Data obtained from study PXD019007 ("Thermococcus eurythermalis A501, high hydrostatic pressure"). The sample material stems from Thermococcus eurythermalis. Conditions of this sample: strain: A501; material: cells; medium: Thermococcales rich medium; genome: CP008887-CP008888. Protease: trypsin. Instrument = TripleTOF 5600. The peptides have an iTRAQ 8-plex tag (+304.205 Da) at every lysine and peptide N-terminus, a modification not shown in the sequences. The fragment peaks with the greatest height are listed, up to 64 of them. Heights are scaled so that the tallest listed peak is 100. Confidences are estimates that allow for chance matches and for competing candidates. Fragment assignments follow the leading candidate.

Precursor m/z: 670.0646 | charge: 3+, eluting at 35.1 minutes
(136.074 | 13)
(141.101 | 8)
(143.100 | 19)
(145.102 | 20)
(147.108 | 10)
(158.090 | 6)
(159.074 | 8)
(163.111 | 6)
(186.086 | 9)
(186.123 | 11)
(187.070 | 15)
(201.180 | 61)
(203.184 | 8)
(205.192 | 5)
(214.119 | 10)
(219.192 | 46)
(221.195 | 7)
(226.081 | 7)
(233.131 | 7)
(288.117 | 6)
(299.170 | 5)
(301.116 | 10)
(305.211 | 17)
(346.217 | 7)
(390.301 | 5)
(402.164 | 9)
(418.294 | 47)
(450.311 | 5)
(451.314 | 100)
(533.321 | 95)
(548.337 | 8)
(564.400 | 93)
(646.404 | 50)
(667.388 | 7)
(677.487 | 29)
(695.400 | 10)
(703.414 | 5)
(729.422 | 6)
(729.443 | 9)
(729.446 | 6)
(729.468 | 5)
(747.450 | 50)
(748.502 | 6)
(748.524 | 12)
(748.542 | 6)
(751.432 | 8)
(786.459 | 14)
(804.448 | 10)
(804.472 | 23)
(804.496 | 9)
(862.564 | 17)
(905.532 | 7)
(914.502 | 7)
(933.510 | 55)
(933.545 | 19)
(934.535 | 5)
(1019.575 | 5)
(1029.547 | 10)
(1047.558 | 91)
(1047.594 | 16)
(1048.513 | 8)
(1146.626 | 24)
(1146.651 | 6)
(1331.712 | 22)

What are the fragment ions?
y1 at 451.31; y2 at 564.40; y3 at 677.49; y4 at 748.52; y5 at 862.56; b1 at 418.29; b2 at 533.32; b3 at 646.40; b4 at 747.45; b5 at 804.47; b6 at 933.51; b7 at 1047.56; b8 at 1146.63; b10 at 1331.71; b4-H2O at 729.45; b5-H2O at 786.46; b7-H2O at 1029.55; a1 at 390.30; int TG at 159.07; int NA at 186.09; int NV-CO at 186.12; int GE at 187.07; int NV at 214.12; int TGE at 288.12; int NAL at 299.17; tag ion at 305.21

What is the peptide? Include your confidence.
LDLTGENVNALLK (99%)

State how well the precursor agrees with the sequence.
Theoretical m/z 670.0681; mass error -5.3 ppm.

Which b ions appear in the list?
b1, b2, b3, b4, b5, b6, b7, b8 and b10.